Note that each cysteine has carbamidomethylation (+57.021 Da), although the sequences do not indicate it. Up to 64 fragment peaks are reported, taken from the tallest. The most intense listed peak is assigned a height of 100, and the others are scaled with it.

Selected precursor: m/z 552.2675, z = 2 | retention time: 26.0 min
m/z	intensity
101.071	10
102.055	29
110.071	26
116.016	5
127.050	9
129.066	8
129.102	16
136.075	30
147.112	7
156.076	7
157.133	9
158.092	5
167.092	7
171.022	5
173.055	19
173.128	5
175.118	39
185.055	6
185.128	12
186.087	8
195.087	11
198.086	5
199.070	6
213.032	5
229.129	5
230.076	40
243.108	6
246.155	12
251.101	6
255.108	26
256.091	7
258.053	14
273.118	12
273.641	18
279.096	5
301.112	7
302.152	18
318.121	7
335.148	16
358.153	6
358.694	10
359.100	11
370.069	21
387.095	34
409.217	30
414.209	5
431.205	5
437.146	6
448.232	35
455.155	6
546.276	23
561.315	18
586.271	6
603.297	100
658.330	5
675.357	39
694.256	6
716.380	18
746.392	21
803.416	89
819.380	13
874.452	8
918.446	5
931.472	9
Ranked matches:
1) GDGAGANILCR, high, 99%
Molecular formula: C43H74N16O16S | Precursor error: +1.4 ppm | Matched intensity: 38% | Cleavages seen: 9 of 10 | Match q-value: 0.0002 | Protein match: Uncharacterized protein ZK1073.1-like (LOC116302426, A0A6P8IKT5)
Explained peaks: y1-NH3 158.092, b2 173.055, y1 175.118, int GAG 186.087, b3 230.076, int GAN 243.108, a4 273.118, b4 301.112, y2-NH3 318.121, y2 335.148, y3-NH3 431.205, y3 448.232, y4 561.315, y5-NH3 658.330, y5 675.357, y6 746.392, y7 803.416, y8 874.452, y9 931.472

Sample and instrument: The sample was prepared from Actinia fragacea. Digestion: trypsin. These spectra were measured on Q Exactive HF.